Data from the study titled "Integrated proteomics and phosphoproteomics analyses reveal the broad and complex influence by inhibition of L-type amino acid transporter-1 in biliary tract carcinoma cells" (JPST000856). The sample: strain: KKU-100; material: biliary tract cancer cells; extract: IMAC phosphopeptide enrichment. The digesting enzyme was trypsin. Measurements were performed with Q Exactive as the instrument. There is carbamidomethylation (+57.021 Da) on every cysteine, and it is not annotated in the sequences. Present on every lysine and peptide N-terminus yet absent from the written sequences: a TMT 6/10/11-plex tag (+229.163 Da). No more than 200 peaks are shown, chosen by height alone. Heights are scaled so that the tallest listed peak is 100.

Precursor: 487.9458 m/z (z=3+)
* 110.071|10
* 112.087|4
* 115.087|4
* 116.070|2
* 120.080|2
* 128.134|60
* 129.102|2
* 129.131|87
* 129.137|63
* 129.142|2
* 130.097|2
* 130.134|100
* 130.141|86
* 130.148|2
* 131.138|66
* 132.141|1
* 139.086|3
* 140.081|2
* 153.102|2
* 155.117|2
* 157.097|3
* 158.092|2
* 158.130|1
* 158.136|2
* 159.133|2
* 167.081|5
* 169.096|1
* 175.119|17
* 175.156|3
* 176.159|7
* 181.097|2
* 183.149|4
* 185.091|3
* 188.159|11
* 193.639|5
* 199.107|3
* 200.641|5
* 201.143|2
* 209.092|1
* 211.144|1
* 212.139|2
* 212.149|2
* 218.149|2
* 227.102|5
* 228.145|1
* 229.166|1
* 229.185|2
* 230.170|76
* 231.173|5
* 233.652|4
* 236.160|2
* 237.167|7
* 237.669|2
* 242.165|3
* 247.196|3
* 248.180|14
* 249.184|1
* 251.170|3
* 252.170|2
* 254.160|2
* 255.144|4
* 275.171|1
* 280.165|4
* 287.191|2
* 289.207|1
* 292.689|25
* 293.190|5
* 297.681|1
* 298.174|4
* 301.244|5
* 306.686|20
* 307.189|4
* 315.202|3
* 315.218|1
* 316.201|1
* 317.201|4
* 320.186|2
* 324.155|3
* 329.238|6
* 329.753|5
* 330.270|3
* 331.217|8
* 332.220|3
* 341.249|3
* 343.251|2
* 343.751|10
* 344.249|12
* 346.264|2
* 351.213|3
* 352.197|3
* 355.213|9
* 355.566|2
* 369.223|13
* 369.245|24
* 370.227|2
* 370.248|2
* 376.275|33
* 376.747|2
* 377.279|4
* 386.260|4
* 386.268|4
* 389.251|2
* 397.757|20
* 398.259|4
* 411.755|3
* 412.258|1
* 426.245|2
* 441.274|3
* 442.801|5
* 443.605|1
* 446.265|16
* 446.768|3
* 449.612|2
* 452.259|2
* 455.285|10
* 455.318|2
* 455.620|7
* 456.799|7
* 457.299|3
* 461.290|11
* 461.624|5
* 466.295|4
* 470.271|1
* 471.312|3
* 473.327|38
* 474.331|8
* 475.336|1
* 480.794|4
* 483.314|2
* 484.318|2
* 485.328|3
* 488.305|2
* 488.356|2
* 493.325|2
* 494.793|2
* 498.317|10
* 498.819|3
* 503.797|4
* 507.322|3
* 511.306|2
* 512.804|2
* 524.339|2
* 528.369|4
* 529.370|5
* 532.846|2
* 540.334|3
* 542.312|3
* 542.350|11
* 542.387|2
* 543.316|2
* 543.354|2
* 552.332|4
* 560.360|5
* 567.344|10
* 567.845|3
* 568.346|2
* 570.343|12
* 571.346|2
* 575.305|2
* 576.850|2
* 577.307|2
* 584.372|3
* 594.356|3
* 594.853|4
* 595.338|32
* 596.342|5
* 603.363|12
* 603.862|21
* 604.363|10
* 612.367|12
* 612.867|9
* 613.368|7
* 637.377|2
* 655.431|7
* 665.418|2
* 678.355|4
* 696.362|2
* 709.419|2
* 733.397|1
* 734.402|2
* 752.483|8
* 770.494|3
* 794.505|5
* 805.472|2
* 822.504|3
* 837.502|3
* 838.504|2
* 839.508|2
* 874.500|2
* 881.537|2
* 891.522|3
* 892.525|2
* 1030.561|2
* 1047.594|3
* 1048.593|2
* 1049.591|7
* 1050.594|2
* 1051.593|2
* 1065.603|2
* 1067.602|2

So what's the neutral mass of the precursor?
It comes to 1460.816 Da, via (m/z − 1.00728) × 3.

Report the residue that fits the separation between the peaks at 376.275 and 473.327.
The match is proline (P): gap 97.052, residue mass 97.053.

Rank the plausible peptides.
{"RPEPLS[+79.9663]PK": "99%"}

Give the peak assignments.
imm. R-NH3: 112.087
reporter: 128.134
reporter: 129.131
reporter: 129.137
reporter: 129.142
reporter: 130.134
reporter: 130.141
reporter: 130.148
reporter: 131.138
reporter iso1: 132.141
b(1)^2+: 193.639
whole tag: 230.170
whole tag iso1: 231.173
b(2)-NH3^2+: 233.652
y(2)^2+: 237.167
y(2)^2+ iso1: 237.669
b(2)^2+: 242.165
b(3)-H2O^2+: 297.681
b(3)-NH3^2+: 298.174
b(3)^2+: 306.686
b(3)^2+ iso1: 307.189
int PEP: 324.155
b(4)^2+: 355.213
y(1): 376.275
y(5)-H3PO4^2+: 376.747
y(1) iso1: 377.279
b(1): 386.268
b(5)^2+: 411.755
b(5)^2+ iso1: 412.258
b(6)-H3PO4^2+: 446.265
b(6)-H3PO4^2+ iso1: 446.768
p-H3PO4^3+: 455.285
y(2)-H2O: 455.318
p-H3PO4^3+ iso1: 455.620
b(2)-NH3: 466.295
y(2): 473.327
y(2) iso1: 474.331
y(2) iso2: 475.336
b(7)-H3PO4^2+: 494.793
y(3)-H3PO4: 542.350
y(3)-H3PO4 iso1: 543.354
a(3): 584.372
b(3)-H2O: 594.356
b(3)-NH3: 595.338
b(3)-NH3 iso1: 596.342
b(3): 612.367
b(3) iso1: 613.368
y(4)-H3PO4: 655.431
b(4): 709.419
y(5)-H3PO4: 752.483
a(5): 794.505
b(5)-NH3: 805.472
b(5): 822.504
b(6)-H3PO4: 891.522
b(6)-H3PO4 iso1: 892.525

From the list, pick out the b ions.
b1, b2, b3, b4 and b5.

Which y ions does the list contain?
y1 and y2.

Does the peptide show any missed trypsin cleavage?
It has none.